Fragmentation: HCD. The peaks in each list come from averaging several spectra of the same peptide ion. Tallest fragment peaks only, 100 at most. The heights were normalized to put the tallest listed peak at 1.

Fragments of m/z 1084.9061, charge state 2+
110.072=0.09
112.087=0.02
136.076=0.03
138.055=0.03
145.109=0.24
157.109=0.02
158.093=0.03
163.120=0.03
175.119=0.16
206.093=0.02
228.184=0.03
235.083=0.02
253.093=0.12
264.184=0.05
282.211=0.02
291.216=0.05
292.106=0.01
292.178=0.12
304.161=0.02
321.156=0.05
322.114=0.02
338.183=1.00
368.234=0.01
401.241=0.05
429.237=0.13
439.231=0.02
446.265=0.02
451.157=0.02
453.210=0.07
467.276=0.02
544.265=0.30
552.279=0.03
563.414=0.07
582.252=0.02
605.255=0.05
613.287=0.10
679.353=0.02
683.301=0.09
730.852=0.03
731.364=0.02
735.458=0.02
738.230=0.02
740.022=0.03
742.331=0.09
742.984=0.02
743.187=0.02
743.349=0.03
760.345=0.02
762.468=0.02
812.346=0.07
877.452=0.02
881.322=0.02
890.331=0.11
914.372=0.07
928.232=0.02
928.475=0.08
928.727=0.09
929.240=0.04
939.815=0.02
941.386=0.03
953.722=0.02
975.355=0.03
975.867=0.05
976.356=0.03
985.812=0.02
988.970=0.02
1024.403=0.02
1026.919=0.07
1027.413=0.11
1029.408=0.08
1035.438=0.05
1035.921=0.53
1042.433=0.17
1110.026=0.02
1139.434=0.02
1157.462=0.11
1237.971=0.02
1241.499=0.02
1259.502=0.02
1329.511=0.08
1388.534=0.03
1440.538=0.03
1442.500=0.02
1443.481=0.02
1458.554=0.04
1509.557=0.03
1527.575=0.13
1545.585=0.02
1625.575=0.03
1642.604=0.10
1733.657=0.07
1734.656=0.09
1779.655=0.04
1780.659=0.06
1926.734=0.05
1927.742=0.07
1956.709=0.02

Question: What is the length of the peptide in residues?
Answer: Its length is 16 residues.

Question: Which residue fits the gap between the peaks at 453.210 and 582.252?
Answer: The gap equals 129.042 and corresponds to glutamate (E), which has a residue mass of 129.043.

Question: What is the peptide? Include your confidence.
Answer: (+144.10)-FHDS(+79.97)EGDDTEETEDYR
Certainty: secure

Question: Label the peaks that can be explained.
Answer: 175.119 y1; 338.183 y2; 453.210 y3; 582.252 y4; 683.301 y5; 812.346 y6; 941.386 y7; 1042.433 y8; 1157.462 y9; 1329.511 y11; 1458.554 y12; 292.178 b1; 429.237 b2; 544.265 b3; 157.109 y1-18; 158.093 y1-17; 321.156 y2-17; 1440.538 y12-18; 1527.575 y13-98; 1642.604 y14-98; 1779.655 y15-98; 890.331 y15-98(2+); 613.287 b4-98; 742.331 b5-98; 914.372 b7-98; 1029.408 b8-98; 1259.502 b10-98; 1388.534 b11-98; 1733.657 b14-98; 264.184 a1; 401.241 a2; 1035.921 precursor-98(2+); 253.093 internal HD; 110.072 Imm-H; 112.087 Imm-R-17; 136.076 Imm-Y; 145.109 cleaved tag; 1734.656 b14-98 iso1; 1780.659 y15-98 iso1